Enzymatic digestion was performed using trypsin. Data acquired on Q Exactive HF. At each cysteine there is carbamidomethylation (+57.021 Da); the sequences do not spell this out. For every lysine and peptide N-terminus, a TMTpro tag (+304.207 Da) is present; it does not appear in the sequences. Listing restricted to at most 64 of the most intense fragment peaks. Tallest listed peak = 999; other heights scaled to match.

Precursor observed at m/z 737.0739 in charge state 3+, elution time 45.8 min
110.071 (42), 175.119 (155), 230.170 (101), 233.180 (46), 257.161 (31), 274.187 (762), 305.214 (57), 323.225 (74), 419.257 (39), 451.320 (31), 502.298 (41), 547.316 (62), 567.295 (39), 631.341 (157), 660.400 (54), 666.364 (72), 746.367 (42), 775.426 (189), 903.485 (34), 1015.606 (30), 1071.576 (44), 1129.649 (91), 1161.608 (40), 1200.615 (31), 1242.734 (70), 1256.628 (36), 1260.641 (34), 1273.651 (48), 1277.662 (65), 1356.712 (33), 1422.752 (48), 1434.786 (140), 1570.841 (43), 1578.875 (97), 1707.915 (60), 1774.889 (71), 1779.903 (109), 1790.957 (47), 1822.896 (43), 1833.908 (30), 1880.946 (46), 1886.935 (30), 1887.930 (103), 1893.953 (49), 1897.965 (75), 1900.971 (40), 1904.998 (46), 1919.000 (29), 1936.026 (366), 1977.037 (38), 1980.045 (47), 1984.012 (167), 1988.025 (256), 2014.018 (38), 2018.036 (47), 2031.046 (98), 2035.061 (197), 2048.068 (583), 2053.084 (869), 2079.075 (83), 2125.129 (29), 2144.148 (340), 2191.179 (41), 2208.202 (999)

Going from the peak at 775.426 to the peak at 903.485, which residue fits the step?
The gap equals 128.059 and corresponds to glutamine (Q), which has a residue mass of 128.059.

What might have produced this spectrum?
- NGALDQQKDELDVR: 99%

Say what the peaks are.
175.119 = y1 | 257.161 = y2-NH3 | 274.187 = y2 | 305.214 = intact tag | 419.257 = b1 | 502.298 = y4 | 547.316 = b3 | 631.341 = y5 | 660.400 = b4 | 746.367 = y6 | 775.426 = b5 | 903.485 = b6 | 1434.786 = y9 | 1578.875 = b9 | 1707.915 = b10 | 1790.957 = y13 | 1919.000 = b12-NH3 | 1936.026 = b12

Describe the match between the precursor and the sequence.
The deviation from the calculated m/z of 737.0738 is +0.1 ppm.

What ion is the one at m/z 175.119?
m/z 175.119 is labelled y1, which refers to the last residue (R), charge 1+.

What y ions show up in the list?
y1, y2, y4, y5, y6, y9 and y13.